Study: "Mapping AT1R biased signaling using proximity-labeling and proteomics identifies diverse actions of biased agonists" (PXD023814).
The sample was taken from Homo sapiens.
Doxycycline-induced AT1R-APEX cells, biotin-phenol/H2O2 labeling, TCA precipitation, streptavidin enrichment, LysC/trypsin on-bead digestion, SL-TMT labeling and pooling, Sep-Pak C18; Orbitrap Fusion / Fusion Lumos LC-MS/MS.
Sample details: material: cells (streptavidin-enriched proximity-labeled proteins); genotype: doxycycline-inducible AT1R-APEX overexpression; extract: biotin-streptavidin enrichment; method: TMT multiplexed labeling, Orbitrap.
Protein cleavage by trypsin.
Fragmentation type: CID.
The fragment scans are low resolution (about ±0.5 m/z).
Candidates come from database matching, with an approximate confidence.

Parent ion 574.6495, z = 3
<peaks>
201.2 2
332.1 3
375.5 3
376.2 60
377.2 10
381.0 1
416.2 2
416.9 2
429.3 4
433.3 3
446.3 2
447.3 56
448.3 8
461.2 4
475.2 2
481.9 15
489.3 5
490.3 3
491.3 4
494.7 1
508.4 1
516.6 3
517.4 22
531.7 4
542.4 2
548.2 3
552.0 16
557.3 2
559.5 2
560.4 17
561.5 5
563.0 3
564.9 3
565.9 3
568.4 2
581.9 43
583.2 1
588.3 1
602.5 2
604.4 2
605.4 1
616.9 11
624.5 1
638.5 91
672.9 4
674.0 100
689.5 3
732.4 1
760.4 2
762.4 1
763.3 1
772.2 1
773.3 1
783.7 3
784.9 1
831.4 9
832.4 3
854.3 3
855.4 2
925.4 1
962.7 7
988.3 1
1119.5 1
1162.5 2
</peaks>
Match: (tmt)-QMNEVMAELAK(tmt) - near certain, 99%
Modifications: a TMT 6/10/11-plex tag on the N-terminus and a TMT 6/10/11-plex tag on K11
Formula: C68[13C]8H130N16[15N]2O22S2
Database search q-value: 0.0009
Organism: Homo sapiens
Precursor neutral mass: 1720.927 Da
Marked peaks: b(10)^2 = 674.0, b(9)^2 = 638.5, y(1) = 376.2, y(2) = 447.3, b(8)^2 = 581.9, b(7)^2 = 517.4, y(3) = 560.4, y(8)-NH3^2 = 552.0, b(6)^2 = 481.9, y(1) M+1 = 377.2, b(5) = 831.4, y(2) M+1 = 448.3, b(2) = 489.3, y(3) M+1 = 561.5, a(2) = 461.2, y(2)-H2O = 429.3, b(5) M+1 = 832.4, y(4) = 689.5, b(5)^2 = 416.2, y(6)^2 = 446.3, y(5) = 760.4